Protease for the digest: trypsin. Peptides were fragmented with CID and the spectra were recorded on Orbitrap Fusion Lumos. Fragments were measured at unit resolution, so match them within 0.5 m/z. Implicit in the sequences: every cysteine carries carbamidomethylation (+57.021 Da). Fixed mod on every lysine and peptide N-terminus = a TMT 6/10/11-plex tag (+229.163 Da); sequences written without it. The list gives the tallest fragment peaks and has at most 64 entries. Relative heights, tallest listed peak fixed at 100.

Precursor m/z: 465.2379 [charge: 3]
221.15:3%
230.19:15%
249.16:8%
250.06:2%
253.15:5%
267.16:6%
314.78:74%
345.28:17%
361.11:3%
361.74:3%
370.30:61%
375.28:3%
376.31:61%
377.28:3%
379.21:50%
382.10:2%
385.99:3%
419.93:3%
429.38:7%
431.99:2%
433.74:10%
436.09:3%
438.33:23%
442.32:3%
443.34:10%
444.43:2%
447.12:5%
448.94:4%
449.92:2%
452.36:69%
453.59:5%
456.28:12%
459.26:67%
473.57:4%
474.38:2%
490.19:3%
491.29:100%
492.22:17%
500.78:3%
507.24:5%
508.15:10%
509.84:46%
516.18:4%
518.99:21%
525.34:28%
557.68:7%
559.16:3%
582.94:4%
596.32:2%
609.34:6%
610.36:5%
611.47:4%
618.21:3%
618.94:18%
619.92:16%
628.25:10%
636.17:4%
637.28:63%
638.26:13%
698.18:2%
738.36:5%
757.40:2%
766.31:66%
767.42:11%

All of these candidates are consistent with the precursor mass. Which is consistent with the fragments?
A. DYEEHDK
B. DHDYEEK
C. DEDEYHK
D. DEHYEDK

Best fit: A
Match counts for b and y ions: 14 for A, 6 for B, 5 for C and 9 for D.

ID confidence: 0.99
Ion assignments: y3^2 314.78, b1 345.28, y1 376.31, y1+i 377.28, y4^2 379.21, b5-H2O^2 443.34, b5^2 452.36, p-H2O^3 459.26, y2 491.29, y2+i 492.22, b2 508.15, b6^2 509.84, y6^2 525.34, a3 609.34, y3 628.25, b3 637.28, b3+i 638.26, y4 757.40, b4 766.31, b4+i 767.42